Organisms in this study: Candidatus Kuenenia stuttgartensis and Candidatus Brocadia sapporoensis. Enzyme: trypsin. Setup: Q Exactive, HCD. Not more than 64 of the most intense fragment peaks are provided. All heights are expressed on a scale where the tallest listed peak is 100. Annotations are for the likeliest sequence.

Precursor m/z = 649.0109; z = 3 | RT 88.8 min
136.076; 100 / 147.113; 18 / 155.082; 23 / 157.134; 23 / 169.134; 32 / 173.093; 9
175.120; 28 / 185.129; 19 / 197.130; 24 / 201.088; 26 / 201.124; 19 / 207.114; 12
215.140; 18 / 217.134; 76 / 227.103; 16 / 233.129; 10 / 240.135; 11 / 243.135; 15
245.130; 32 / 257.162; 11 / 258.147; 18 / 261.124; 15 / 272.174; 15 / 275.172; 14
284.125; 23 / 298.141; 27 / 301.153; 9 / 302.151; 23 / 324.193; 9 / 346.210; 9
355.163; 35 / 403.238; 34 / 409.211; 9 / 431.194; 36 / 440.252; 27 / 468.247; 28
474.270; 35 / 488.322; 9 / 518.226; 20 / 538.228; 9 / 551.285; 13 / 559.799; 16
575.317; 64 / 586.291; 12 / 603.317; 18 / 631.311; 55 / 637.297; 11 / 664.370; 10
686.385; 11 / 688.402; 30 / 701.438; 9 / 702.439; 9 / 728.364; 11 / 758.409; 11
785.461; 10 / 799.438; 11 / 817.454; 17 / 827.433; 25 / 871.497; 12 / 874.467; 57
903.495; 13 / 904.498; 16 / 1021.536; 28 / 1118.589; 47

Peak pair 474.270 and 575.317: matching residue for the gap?
Gap of 101.047 observed, consistent with residue mass 101.048 for threonine (T).

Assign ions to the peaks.
Imm-Y at 136.076 | int PF-CO at 217.134 | y6 at 575.317 | y9 at 874.467 | b6 at 631.311 | y11 at 1118.589 | int PFGE at 431.194 | y5 at 474.270 | b4 at 355.163 | int PF at 245.130 | int PV-CO at 169.134 | y7 at 688.402 | b5 at 468.247 | y10 at 1021.536 | int PEA at 298.141 | a5 at 440.252 | int EA at 201.088 | b8 at 827.433 | int PV at 197.130 | int AI-CO at 157.134 | b2 at 155.082 | b3 at 284.125 | int PFG at 302.151 | int AI at 185.129 | y1 at 147.113 | int IT at 215.140 | a6 at 603.317 | y2-NH3 at 258.147 | y11^2+ at 559.799 | int PE at 227.103 | int EI at 243.135 | int YP at 261.124 | y2 at 275.172 | y11-NH3^2+ at 551.285 | y8-H2O at 799.438 | b7 at 728.364 | y2-H2O at 257.162 | int YP-CO at 233.129 | int TAGA at 301.153 | int TA at 173.093 | y3 at 346.210

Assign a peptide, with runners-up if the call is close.
GPEAIYPVPFGEITAGAQK [very high, 99%]

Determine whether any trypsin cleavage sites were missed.
Missed cleavages: none.